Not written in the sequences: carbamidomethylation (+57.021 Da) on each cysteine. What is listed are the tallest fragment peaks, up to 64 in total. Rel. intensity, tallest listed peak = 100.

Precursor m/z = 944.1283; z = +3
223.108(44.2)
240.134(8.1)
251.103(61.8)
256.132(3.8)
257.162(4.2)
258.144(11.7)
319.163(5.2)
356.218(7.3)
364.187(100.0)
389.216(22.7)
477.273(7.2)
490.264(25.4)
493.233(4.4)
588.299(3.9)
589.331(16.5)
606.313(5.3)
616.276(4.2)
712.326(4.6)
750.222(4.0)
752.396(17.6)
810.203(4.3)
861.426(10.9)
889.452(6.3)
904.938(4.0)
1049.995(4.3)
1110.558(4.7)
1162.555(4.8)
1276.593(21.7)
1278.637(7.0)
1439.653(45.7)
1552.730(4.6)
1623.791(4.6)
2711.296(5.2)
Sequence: SYIIEKTGMSPAIYDNGTHYVTNQK - very strong, 99%
Chemical formula: C125H192N32O41S
Explained intensity: 88%
Backbone bonds with an ion: 14 of 24
Organism: Nitrososphaera viennensis
Fragment assignments: 223.108 a2; 251.103 b2; 256.132 internal SPA; 257.162 y2-H2O; 258.144 y2-NH3; 356.218 internal IIE; 364.187 b3; 389.216 y3; 477.273 b4; 490.264 y4; 588.299 b5-H2O; 589.331 y5; 606.313 b5; 752.396 y6; 889.452 y7; 1110.558 b10; 1162.555 b21-NH3++; 1276.593 y11; 1278.637 b12; 1439.653 y12; 1552.730 y13; 1623.791 y14

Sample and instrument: Sampled organism(s): Nitrososphaera viennensis EN76. The sample: strain: EN76; material: cells; treatment: copper limitation (TETA chelator); time: 13 days; extract: TRIzol protein extract. enzyme=trypsin. Data acquired on Q Exactive Plus. Fragments with a clear isotope pattern were recalculated as singly charged ions.